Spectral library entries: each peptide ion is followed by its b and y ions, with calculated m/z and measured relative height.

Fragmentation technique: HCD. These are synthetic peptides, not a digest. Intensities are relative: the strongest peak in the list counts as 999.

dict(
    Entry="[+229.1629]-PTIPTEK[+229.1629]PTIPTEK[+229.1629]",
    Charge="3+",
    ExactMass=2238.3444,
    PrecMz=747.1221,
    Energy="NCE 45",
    MZ=[376.276, 428.271, 505.318, 541.355, 606.366, 613.381, 703.419, 712.432, 739.455, 816.503, 868.498, 1014.603],
    I=[689, 889, 160, 370, 140, 140, 999, 70, 60, 50, 130, 150],
    ion=["y1", "b2", "y2", "b3", "y3", "b7^2+", "y4", "b9^2+", "b5", "y5", "b6", "y7"]
)

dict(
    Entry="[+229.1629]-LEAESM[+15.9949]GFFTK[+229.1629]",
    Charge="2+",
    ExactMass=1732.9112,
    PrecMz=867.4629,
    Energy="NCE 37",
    MZ=[343.254, 376.276, 472.297, 477.323, 543.334, 624.392, 672.377, 759.409, 771.460, 828.482, 906.444, 963.465, 975.517, 1062.549, 1110.534, 1191.592, 1257.602, 1262.629, 1358.650, 1391.671],
    I=[739, 859, 999, 559, 500, 480, 789, 470, 170, 549, 50, 60, 20, 50, 80, 40, 30, 40, 40, 40],
    ion=["b1", "y1", "b2", "y2", "b3", "y3", "b4", "b5", "y4", "y5", "b6", "b7", "y6", "y7", "b8", "y8", "b9", "y9", "b10", "y10"]
)

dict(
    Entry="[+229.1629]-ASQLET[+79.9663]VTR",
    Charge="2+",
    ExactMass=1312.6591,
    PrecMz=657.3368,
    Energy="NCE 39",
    MZ=[175.119, 276.167, 301.207, 375.235, 388.239, 516.298, 629.382, 758.425],
    I=[999, 340, 450, 420, 250, 709, 639, 509],
    ion=["y1", "y2", "b1", "y3", "b2", "b3", "b4", "b5"]
)

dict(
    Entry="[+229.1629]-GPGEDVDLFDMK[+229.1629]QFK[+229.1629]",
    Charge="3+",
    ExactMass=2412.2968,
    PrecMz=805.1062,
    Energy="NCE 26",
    MZ=[287.192, 376.276, 504.834, 523.344, 570.354, 627.868, 651.403, 685.335, 701.402, 757.944, 815.457, 864.992, 881.958, 899.431, 922.505, 945.987, 1008.661, 1012.515, 1019.521, 1064.063, 1139.701, 1159.583, 1274.610],
    I=[100, 100, 50, 50, 999, 80, 60, 160, 40, 519, 30, 250, 100, 230, 60, 80, 10, 20, 80, 110, 10, 20, 220],
    ion=["b1", "y1", "y4^2+", "y2", "y5^2+", "y6^2+", "y3", "b5", "y7^2+", "y8^2+", "y9^2+", "y10^2+", "b12^2+", "b7", "y11^2+", "b13^2+", "y4", "b8", "b14^2+", "y14^2+", "y5", "b9", "b10"]
)

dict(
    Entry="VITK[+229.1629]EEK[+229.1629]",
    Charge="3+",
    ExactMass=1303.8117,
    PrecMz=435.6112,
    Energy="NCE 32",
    MZ=[213.160, 376.276, 496.313, 505.318, 546.837, 603.379, 634.361],
    I=[110, 200, 180, 90, 999, 140, 150],
    ion=["b2", "y1", "y4^2+", "y2", "y5^2+", "y6^2+", "y3"]
)

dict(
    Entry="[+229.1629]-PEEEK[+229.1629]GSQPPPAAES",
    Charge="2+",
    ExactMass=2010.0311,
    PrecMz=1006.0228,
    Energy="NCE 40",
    MZ=[306.130, 456.266, 474.219, 571.272, 585.308, 608.335, 649.351, 668.325, 672.364, 714.351, 720.890, 769.417, 817.943, 853.462, 1071.609, 1128.630, 1215.662, 1297.695, 1343.721],
    I=[20, 120, 140, 679, 100, 290, 100, 360, 999, 90, 290, 60, 10, 20, 60, 70, 80, 30, 140],
    ion=["y3", "b2", "y5", "y6", "b3", "b7^2+", "y11^2+", "y7", "b8^2+", "b4", "b9^2+", "b10^2+", "b11^2+", "b12^2+", "b5", "b6", "b7", "y11", "b8"]
)

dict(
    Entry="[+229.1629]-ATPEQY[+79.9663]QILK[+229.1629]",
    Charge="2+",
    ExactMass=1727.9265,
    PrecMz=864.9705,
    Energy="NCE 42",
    MZ=[301.207, 376.276, 402.255, 489.360, 602.444, 628.350, 730.502, 756.409, 973.532, 999.439, 1127.497, 1240.581, 1327.686],
    I=[999, 849, 779, 480, 180, 180, 80, 140, 30, 40, 50, 10, 30],
    ion=["b1", "y1", "b2", "y2", "y3", "b4", "y4", "b5", "y5", "b6", "b7", "b8", "y8"]
)

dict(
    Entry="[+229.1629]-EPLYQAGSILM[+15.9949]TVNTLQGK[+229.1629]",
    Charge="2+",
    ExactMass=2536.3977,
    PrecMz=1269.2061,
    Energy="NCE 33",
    MZ=[359.213, 376.276, 433.297, 456.266, 561.356, 569.350, 674.440, 732.413, 775.488, 860.472, 889.530, 903.503, 931.509, 988.599, 1075.562, 1089.646, 1090.103, 1188.646, 1236.682, 1301.730, 1349.766, 1448.766, 1549.882, 1606.904, 1648.882, 1677.941],
    I=[999, 242, 575, 91, 394, 363, 212, 454, 212, 454, 394, 61, 333, 242, 242, 212, 91, 212, 182, 151, 91, 61, 30, 61, 30, 61],
    ion=["b1", "y1", "y2", "b2", "y3", "b3", "y4", "b4", "y5", "b5", "y6", "y15^2+", "b6", "y7", "b8", "y8", "y18^2+", "b9", "y9", "b10", "y10", "b11", "y12", "y13", "b13", "y14"]
)

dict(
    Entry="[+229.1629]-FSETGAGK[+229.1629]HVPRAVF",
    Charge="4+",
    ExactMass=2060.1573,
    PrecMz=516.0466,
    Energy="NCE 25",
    MZ=[166.086, 458.591, 490.291, 491.614, 492.293, 589.346, 593.313, 618.853, 620.380, 632.700, 655.898, 684.409, 688.414, 694.361, 751.382],
    I=[220, 999, 350, 889, 200, 999, 280, 270, 230, 100, 150, 210, 120, 90, 130],
    ion=["y1", "b9^3+", "y12^3+", "b10^3+", "y4", "y5", "b3", "b8^2+", "y9^2+", "b14^3+", "y10^2+", "y11^2+", "y6", "b4", "b5"]
)

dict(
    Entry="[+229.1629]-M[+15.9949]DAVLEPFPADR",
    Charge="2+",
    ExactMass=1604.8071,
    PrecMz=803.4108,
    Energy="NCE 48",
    MZ=[175.119, 290.146, 361.183, 377.206, 458.236, 492.233, 563.270, 605.304, 662.338, 702.357, 775.422, 831.400, 904.465, 944.484, 1043.552, 1114.589, 1229.616],
    I=[999, 70, 20, 20, 270, 60, 60, 30, 60, 480, 20, 30, 20, 40, 20, 90, 30],
    ion=["y1", "y2", "y3", "b1", "y4", "b2", "b3", "y5", "b4", "y6", "b5", "y7", "b6", "y8", "y9", "y10", "y11"]
)